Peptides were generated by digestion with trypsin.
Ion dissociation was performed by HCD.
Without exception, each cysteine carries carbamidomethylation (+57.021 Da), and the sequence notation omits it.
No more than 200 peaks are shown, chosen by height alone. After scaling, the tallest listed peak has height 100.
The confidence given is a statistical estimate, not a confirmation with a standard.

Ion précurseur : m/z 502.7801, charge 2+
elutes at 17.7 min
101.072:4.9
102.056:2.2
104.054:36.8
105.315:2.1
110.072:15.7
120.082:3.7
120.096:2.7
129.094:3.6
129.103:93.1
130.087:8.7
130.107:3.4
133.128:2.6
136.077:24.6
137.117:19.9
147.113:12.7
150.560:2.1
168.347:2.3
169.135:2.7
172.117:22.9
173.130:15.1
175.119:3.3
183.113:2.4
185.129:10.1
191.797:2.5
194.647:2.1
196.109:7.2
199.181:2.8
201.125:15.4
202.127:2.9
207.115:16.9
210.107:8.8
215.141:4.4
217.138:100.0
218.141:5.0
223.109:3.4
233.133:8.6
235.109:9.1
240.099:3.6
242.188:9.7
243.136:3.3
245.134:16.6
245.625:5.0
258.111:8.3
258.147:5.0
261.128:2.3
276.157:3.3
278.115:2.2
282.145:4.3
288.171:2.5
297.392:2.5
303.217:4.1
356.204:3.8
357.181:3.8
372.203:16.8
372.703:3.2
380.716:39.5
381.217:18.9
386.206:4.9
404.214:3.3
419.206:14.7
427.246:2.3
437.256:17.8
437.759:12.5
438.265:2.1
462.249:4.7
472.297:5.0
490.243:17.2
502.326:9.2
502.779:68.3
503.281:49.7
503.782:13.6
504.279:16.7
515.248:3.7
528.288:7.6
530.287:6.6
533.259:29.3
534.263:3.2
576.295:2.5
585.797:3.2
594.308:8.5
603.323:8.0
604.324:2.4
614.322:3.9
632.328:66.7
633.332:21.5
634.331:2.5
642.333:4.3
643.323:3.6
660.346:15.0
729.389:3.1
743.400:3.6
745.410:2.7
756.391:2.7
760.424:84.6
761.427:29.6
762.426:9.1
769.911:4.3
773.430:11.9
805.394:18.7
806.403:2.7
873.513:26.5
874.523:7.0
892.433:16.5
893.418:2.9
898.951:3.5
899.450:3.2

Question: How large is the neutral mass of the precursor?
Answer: By the relation M = (m/z − 1.00728) × 2, M is 1003.546 Da.

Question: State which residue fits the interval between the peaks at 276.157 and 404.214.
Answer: The observed gap, 128.057, agrees with the residue mass of glutamine (Q), 128.059.

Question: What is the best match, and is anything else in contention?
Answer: MLKVEQEK (confidence 0.99)

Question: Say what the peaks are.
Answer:
217.138  a2
129.103  y1-H2O
760.424  y6
502.779  parent++
632.328  y5
503.281  parent++ 13C
380.716  y6++
104.054  imm M
761.427  y6 13C
533.259  y4
873.513  y7
633.332  y5 13C
381.217  y6++ 13C
437.256  y7++
372.203  y6-NH3++
504.279  parent++ 13C3
245.134  b2
503.782  parent++ 13C2
147.113  y1
437.759  y7++ 13C
242.188  internal LK
762.426  y6 13C2
130.087  y1-NH3
258.111  internal EQ
874.523  y7 13C
472.297  b4
218.141  a2 13C
258.147  y2-H2O
101.072  imm Q
386.206  y3-H2O
614.322  y5-H2O
357.181  internal VEQ
356.204  b3-NH3
515.248  y4-H2O
743.400  y6-NH3
240.099  internal EQ-H2O
130.107  y1-H2O 13C
276.157  y2
404.214  y3
534.263  y4 13C
372.703  y6-NH3++ 13C
634.331  y5 13C2
102.056  imm E
438.265  y7++ 13C2

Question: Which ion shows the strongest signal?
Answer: The ion at m/z 217.138 is a2, corresponding to the first 2 residues (ML), charge 1+, minus CO.

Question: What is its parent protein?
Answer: Girdin (CCDC88A, Q3V6T2), residues 1218 to 1225.